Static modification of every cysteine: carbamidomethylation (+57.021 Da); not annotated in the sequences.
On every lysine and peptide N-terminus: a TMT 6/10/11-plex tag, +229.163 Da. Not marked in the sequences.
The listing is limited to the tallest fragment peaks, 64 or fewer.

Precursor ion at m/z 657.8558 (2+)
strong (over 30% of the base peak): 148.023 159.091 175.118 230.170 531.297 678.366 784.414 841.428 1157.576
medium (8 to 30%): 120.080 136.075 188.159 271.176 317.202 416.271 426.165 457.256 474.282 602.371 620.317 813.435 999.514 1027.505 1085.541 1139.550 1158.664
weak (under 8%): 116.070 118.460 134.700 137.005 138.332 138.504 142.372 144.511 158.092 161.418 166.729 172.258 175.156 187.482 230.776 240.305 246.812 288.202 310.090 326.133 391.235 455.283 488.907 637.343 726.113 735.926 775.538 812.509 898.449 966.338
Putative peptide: SVDFYWLR (99%)
Mods: only the fixed ones | Elemental formula: C61[13C]4H92N13[15N]O15 | Calculated monoisotopic mass: 1313.6971 Da | Precursor mass error: -0.0 ppm | Explained intensity: 67% | Cleavages seen: 7 of 7 | Observed mass: 1313.697 Da
Ions assigned: 120.080 imm F, 136.075 imm Y, 158.092 y(1)-NH3, 159.091 imm W, 175.118 y(1), 230.170 whole tag, 271.176 y(2)-NH3, 288.202 y(2), 317.202 b(1), 416.271 b(2), 426.165 internal DFY, 457.256 y(3)-NH3, 474.282 y(3), 531.297 b(3), 620.317 y(4)-NH3, 637.343 y(4), 678.366 b(4), 784.414 y(5), 813.435 a(5), 841.428 b(5), 999.514 a(6), 1027.505 b(6)

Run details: Source organism: Mus musculus. Sample conditions: strain: C57BL/6J; genotype: wild type. Enzymatic digestion was performed using trypsin. The instrument used was Orbitrap Fusion Lumos.